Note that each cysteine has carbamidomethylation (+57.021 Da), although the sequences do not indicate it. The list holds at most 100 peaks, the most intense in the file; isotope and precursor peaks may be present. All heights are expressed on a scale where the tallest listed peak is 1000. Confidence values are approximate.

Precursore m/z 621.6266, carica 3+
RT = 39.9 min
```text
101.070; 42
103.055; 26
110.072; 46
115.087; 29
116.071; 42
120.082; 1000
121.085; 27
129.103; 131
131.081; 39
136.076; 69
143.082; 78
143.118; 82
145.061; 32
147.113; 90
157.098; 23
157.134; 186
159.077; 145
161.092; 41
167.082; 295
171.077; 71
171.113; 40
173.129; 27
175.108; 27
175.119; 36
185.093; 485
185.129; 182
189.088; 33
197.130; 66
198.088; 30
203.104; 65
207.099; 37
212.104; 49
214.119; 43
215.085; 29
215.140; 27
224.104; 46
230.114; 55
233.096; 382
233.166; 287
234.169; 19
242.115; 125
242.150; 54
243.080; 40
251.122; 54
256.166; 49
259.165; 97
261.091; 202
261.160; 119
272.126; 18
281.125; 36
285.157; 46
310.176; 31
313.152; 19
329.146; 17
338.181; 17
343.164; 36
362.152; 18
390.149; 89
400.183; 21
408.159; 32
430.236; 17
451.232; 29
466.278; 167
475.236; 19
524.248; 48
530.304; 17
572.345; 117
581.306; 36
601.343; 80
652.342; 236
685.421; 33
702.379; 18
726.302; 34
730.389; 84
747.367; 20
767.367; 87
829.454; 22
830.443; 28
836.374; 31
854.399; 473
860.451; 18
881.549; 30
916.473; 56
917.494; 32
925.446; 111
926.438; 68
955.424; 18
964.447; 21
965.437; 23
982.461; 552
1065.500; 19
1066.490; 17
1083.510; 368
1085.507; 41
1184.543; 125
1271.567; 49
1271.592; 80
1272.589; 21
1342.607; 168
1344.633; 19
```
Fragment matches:
m/z 120.082: Imm-F
m/z 121.085: Imm-F iso1
m/z 129.103: y1-H2O
m/z 131.081: int AS-CO
m/z 136.076: Imm-Y
m/z 147.113: y1
m/z 159.077: int AS
m/z 161.092: int ST-CO
m/z 171.077: int ST-H2O
m/z 175.108: int TT-CO
m/z 185.093: int TT-H2O
m/z 189.088: int ST
m/z 203.104: int TT
m/z 212.104: int TGA-H2O
m/z 230.114: int TGA
m/z 233.096: a2
m/z 233.166: int FI-CO
m/z 234.169: int FI-CO iso1
m/z 243.080: b2-H2O
m/z 261.091: b2
m/z 261.160: int FI
m/z 310.176: y2
m/z 390.149: b3-H2O
m/z 408.159: b3
m/z 466.278: y3
m/z 581.306: y4
m/z 652.342: y5
m/z 767.367: y6
m/z 854.399: y7
m/z 925.446: y8
m/z 964.447: y9-H2O
m/z 965.437: y9-NH3
m/z 982.461: y9
m/z 1065.500: y10-H2O
m/z 1066.490: y10-NH3
m/z 1083.510: y10
m/z 1184.543: y11
m/z 1271.592: y12
m/z 1272.589: y12 iso1
Possible peptides: {"EMFIASTTGASDADRYK": "99%"}
Mass error: +3.4 ppm
Share of listed intensity explained: 65%
From protein: Glycine reductase (HMPREF9195_01245, A0AA87NS86)
Protein positions: 123-139
Order not fixed by the main ion series: E1-M2, I4-A5
Apparently also in the isolation window: LAAASVEAAAAAAR [z=2] - y1 175.119, b2 185.129, b3 256.166, y6 530.304, y7 601.343, y8 730.389, y9 829.454

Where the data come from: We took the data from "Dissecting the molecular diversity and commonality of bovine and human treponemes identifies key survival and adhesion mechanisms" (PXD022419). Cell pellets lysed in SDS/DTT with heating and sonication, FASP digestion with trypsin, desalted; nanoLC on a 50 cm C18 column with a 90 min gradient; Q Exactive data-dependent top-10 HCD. The sample: material: cell pellet. The proteins underwent trypsin digestion. MS used: Q Exactive.